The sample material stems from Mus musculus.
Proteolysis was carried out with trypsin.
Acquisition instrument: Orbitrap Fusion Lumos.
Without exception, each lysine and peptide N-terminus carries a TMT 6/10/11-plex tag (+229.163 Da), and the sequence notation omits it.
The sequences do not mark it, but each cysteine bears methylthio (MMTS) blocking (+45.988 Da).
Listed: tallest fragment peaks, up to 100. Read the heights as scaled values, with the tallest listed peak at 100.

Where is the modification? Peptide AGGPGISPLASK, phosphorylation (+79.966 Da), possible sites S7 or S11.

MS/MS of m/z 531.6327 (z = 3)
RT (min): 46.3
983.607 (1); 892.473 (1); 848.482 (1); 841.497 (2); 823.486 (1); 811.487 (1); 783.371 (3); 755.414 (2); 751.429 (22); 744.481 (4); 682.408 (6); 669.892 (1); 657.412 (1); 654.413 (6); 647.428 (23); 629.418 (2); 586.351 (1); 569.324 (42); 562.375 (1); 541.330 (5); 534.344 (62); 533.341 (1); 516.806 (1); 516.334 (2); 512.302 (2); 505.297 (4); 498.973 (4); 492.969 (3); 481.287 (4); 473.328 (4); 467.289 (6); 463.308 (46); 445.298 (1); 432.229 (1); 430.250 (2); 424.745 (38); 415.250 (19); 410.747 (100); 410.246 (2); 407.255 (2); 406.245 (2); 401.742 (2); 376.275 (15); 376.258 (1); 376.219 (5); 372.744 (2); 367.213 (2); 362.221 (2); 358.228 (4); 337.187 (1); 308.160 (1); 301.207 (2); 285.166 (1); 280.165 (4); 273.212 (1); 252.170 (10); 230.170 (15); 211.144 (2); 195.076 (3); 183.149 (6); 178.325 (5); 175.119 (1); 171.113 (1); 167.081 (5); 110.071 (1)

The site is S7: AGGPGIS[Phospho]PLASK. y2 at 463.308, y3 at 534.344 and y4 at 647.428 can be matched with the modification on S7, but not with it on S11.

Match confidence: confident, 99%
Ion assignments: {"internal GI": 171.113, "internal PL-CO": 183.149, "internal PL": 211.144, "tag ion": 230.170, "a1": 273.212, "b1": 301.207, "b2": 358.228, "y5++": 372.744, "y1": 376.275, "y6-H3PO4++": 407.255, "b3": 415.250, "y2-H2O": 445.298, "y2": 463.308, "precursor-H3PO4+++": 498.973, "b4": 512.302, "y3-H2O": 516.334, "y3": 534.344, "a5": 541.330, "b5": 569.324, "y4-H2O": 629.418, "y4": 647.428, "a6": 654.413, "b6": 682.408, "y5": 744.481, "b7-H3PO4": 751.429, "b8-H3PO4": 848.482, "y8-H3PO4": 983.607}